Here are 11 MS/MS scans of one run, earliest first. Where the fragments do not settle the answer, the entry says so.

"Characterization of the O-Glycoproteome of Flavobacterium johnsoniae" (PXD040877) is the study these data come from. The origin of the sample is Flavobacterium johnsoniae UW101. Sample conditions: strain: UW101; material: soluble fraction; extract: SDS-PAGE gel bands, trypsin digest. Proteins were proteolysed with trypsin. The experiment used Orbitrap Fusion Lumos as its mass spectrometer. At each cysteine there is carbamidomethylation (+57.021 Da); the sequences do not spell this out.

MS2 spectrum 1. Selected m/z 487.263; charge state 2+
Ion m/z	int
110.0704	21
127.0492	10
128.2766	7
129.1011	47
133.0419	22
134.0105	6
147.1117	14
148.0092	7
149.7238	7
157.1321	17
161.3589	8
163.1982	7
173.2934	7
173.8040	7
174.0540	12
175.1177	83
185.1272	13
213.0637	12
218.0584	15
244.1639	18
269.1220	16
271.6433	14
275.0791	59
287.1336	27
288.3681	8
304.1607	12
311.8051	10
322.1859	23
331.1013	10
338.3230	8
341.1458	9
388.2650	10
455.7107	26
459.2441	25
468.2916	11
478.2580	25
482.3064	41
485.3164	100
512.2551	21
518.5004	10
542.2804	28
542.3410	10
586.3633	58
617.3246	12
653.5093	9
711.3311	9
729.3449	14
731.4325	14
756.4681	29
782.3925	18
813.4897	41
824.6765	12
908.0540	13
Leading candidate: CGGLTPGK(me2)R (prob. 85%)
Interpreted peaks: 133.0419 a1, 175.1177 y1, 218.0584 b2, 275.0791 b3, 388.2650 y3, 468.2916 y4-NH3, 478.2580 precursor-H2O 2+, 485.3164 y4, 586.3633 y5, 756.4681 y7, 813.4897 y8

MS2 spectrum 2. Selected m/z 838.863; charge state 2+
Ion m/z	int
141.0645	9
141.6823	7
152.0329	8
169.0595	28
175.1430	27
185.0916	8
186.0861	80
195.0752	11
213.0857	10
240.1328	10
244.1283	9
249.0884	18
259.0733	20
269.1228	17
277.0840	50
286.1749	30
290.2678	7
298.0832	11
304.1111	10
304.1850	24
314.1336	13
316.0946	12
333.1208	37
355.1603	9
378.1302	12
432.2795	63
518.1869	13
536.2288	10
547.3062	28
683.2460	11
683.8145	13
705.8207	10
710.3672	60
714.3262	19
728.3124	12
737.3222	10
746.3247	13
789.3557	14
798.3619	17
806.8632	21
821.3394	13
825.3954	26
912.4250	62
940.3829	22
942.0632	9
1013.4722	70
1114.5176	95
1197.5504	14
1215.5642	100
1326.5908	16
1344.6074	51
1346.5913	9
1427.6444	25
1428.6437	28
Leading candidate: unidentified

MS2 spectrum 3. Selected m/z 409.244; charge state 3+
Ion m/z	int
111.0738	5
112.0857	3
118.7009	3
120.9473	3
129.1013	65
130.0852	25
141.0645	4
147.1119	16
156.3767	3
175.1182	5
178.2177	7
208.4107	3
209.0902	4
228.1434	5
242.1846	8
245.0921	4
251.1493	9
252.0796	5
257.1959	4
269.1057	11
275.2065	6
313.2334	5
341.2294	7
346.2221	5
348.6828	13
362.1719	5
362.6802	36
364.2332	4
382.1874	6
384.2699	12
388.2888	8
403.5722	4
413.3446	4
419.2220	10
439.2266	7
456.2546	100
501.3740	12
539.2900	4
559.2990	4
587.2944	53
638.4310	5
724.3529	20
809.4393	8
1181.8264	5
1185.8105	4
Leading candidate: RAIDMHLLKK via the M+1 peak (prob. 99%)
Interpreted peaks: 112.0857 imm(R-NH3), 129.1013 y1-H2O, 130.0852 y1-NH3, 147.1119 y1, 228.1434 b2, 242.1846 LK internal, 251.1493 HL internal, 257.1959 y2-H2O, 269.1057 MH internal, 275.2065 y2, 313.2334 a3, 341.2294 b3, 362.6802 b6 2+, 364.2332 HLL internal, 382.1874 MHL internal, 388.2888 y3, 419.2220 b7 2+, 439.2266 b4-NH3, 456.2546 b4, 501.3740 y4, 559.2990 a5, 587.2944 b5, 638.4310 y5, 724.3529 b6

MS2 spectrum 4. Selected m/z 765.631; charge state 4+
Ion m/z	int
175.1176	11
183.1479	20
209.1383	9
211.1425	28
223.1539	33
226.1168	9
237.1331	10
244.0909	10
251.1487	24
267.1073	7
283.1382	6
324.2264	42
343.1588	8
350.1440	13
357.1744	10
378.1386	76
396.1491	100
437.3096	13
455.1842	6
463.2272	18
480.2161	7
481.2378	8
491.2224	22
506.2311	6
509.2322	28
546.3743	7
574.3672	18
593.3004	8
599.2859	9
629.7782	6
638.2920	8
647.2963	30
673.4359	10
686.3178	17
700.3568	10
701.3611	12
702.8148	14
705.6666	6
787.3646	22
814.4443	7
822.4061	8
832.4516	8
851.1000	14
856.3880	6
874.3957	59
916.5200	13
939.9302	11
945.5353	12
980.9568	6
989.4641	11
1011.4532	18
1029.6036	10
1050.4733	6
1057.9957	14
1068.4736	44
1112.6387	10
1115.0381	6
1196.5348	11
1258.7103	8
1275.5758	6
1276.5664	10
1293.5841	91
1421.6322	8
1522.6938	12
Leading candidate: EEHIPILIHVNELTQPQGHSTSGSHE(me)R (prob. 85%)
Interpreted peaks: 175.1176 y1, 183.1479 IP-CO internal, 209.1383 HV-CO internal, 211.1425 IP internal, 223.1539 HI-CO internal, 226.1168 QP internal, 237.1331 HV internal, 244.0909 NE internal, 251.1487 HI internal, 267.1073 EH internal, 283.1382 PQG internal, 324.2264 IPI internal, 343.1588 VNE internal, 357.1744 NEL internal, 378.1386 b3-H2O, 396.1491 b3, 437.3096 IPIL internal, 480.2161 HVNE internal, 481.2378 a4, 491.2224 b4-H2O, 506.2311 y9 2+, 509.2322 b4, 574.3672 PILIH internal, 599.2859 y5, 638.2920 y12-H2O 2+, 647.2963 y12 2+, 673.4359 PILIHV internal, 686.3178 y6, 701.3611 b6-H2O, 702.8148 y13-NH3 2+, 705.6666 y19 3+, 787.3646 y7, 814.4443 b7-H2O, 832.4516 b7, 851.1000 y23 3+, 856.3880 y8-H2O, 874.3957 y8, 939.9302 y17 2+, 945.5353 b8, 980.9568 y18-NH3 2+, 989.4641 y18 2+, 1011.4532 y9, 1050.4733 y10-H2O, 1057.9957 y19 2+, 1068.4736 y10, 1196.5348 y11, 1275.5758 y12-H2O, 1276.5664 y12-NH3, 1293.5841 y12, 1421.6322 y13, 1522.6938 y14

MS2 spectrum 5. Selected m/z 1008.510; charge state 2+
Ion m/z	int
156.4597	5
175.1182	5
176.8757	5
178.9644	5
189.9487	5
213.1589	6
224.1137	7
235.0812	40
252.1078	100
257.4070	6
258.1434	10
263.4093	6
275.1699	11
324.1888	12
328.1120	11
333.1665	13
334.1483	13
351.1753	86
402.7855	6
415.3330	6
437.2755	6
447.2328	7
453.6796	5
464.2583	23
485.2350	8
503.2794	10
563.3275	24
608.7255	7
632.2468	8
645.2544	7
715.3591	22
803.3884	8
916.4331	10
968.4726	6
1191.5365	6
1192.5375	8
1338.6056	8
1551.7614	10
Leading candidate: NHVIVIFSTSNSPDDIQK via the M+2 peak (prob. 99%)
Interpreted peaks: 213.1589 VI internal, 224.1137 a2, 235.0812 b2-NH3, 252.1078 b2, 258.1434 y2-NH3, 275.1699 y2, 328.1120 PDD internal, 333.1665 b3-H2O, 334.1483 b3-NH3, 351.1753 b3, 447.2328 b4-NH3, 464.2583 b4, 503.2794 y4, 563.3275 b5, 715.3591 y6, 916.4331 y8, 1191.5365 y11, 1192.5375 y11 M+1, 1338.6056 y12

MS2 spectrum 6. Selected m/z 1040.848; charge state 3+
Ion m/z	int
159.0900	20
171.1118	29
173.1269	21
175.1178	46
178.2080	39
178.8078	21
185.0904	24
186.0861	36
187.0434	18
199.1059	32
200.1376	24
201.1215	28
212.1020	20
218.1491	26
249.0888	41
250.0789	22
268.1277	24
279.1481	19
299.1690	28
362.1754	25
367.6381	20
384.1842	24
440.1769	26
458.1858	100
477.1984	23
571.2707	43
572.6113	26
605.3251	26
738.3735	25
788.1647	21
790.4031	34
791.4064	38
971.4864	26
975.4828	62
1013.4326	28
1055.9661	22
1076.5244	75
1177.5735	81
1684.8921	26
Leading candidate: M(ox)TLDEKLGQLNLPTSGDITTGQANSSNVAK via the M+1 peak (prob. 80%) / M(ox)TLDEKLGQLN(deam)LPTSGDITTGQANSSNVAK (prob. 10%)
A deamidated peptide is hard to tell from a heavier isotope of the unmodified one.
Interpreted peaks under the best match: 185.0904 b2-CH4SO, 200.1376 y2-H2O, 201.1215 y2-NH3, 218.1491 y2, 249.0888 b2, 299.1690 LGQ internal, 362.1754 b3, 458.1858 PTSGD internal, 477.1984 b4, 571.2707 PTSGDI internal, 605.3251 y6, 790.4031 y8, 791.4064 y8 M+1, 975.4828 y10, 1076.5244 y11, 1177.5735 y12

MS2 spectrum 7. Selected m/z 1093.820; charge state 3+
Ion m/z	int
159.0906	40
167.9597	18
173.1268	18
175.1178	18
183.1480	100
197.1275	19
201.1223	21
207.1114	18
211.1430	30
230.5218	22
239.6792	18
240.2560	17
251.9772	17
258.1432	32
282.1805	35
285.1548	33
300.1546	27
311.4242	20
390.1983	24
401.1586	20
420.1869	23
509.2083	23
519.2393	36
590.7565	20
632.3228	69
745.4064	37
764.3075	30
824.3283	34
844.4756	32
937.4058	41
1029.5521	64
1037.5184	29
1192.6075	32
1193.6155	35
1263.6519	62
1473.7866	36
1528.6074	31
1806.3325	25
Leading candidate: WEENQHICTVDDMM(ox)PIAYGQVLLENEK via the M+1 peak (prob. 50%) / WEENQHICTVDDM(ox)MPIAYGQVLLENEK via the M+1 peak (prob. 40%)
The fragments leave the site open.
Interpreted peaks under the best match: 159.0906 imm(W), 173.1268 TV-CO internal, 183.1480 PI-CO internal, 201.1223 TV internal, 211.1430 PI internal, 258.1432 y2-H2O, 282.1805 PIA internal, 285.1548 GQV internal, 390.1983 y3, 420.1869 AYGQ internal, 509.2083 ENQH internal, 519.2393 y4, 632.3228 y5, 745.4064 y6, 764.3075 b12 2+, 824.3283 b6, 844.4756 y7, 937.4058 b7, 1029.5521 y9, 1192.6075 y10, 1193.6155 y10 M+1, 1263.6519 y11, 1473.7866 y13

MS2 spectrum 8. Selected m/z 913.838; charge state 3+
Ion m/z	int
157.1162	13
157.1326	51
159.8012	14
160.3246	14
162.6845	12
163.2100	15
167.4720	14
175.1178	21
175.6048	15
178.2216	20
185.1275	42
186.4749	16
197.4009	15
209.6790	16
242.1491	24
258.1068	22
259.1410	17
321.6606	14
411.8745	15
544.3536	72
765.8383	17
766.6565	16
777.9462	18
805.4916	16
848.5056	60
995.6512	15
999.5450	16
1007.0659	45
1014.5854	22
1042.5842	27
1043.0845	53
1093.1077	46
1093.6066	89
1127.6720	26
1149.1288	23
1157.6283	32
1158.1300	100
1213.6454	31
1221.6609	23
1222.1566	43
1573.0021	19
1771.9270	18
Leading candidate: ALLQETATTDAIREVIE(me)LVDAGKLR (prob. 35%)
Interpreted peaks: 157.1326 a2, 175.1178 y1, 185.1275 b2, 242.1491 LQ internal, 258.1068 QE internal, 544.3536 y5, 848.5056 y15 2+, 1007.0659 y18 2+, 1014.5854 y9, 1042.5842 y19 2+, 1043.0845 y19 2+ M+1, 1093.1077 y20 2+, 1093.6066 y20 2+ M+1, 1127.6720 y10, 1157.6283 y21 2+, 1221.6609 y22 2+, 1222.1566 y22 2+ M+1

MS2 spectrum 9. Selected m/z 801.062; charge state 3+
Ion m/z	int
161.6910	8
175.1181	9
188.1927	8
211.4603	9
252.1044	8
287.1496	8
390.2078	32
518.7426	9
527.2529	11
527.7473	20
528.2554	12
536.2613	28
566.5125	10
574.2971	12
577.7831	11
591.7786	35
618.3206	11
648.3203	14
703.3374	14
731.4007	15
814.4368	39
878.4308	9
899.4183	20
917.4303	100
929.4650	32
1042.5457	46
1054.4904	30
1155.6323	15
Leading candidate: (ac)-FRLDEVDHQILDM(ox)LIDNTR (prob. 85%)
Interpreted peaks: 175.1181 y1, 390.2078 y3, 518.7426 b8-H2O 2+, 527.7473 b8 2+, 574.2971 b4, 591.7786 b9 2+, 618.3206 y5, 648.3203 b10 2+, 703.3374 b5, 731.4007 y6, 814.4368 y7-CH4SO, 878.4308 y7, 899.4183 b7-H2O, 917.4303 b7, 929.4650 y8-CH4SO, 1042.5457 y9-CH4SO, 1054.4904 b8, 1155.6323 y10-CH4SO

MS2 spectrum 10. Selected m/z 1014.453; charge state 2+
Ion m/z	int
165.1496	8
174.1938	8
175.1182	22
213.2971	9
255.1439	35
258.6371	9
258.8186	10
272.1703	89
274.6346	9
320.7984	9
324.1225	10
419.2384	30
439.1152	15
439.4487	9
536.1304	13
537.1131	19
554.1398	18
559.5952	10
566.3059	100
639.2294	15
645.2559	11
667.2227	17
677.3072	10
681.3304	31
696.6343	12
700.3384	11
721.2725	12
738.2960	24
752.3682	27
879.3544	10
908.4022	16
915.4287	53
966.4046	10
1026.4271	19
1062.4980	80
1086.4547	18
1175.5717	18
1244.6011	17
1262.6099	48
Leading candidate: DANDNLVSIFYADFFPR, carrying an aluminium ion in place of three protons (+23.958 Da) at an undetermined site (prob. 90%)
Interpreted peaks: 175.1182 y1, 255.1439 y2-NH3, 272.1703 y2, 419.2384 y3, 536.1304 b5-H2O, 537.1131 b5-NH3, 554.1398 b5, 566.3059 y4, 639.2294 a6, 667.2227 b6, 681.3304 y5, 752.3682 y6, 915.4287 y7, 966.4046 b9, 1062.4980 y8, 1175.5717 y9, 1244.6011 y10-H2O, 1262.6099 y10

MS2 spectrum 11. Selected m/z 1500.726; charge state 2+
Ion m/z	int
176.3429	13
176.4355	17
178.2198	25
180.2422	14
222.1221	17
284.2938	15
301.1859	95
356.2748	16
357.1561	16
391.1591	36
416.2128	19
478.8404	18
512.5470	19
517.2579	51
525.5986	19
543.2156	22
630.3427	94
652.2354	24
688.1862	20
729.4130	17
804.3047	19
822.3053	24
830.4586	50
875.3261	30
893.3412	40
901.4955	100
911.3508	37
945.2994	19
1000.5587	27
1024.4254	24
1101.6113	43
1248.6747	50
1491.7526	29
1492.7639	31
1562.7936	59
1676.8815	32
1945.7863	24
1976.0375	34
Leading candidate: DAFGCTSTAIAQTIANEFTVATVLTDGPK via the M+1 peak (prob. 98%)
Interpreted peaks: 301.1859 y3, 391.1591 b4, 416.2128 y4, 517.2579 y5, 630.3427 y6, 652.2354 b6, 729.4130 y7, 822.3053 b8-H2O, 830.4586 y8, 893.3412 b9-H2O, 901.4955 y9, 911.3508 b9, 1000.5587 y10, 1024.4254 b10, 1101.6113 y11, 1248.6747 y12, 1491.7526 y14, 1492.7639 y14 M+1, 1562.7936 y15, 1976.0375 y19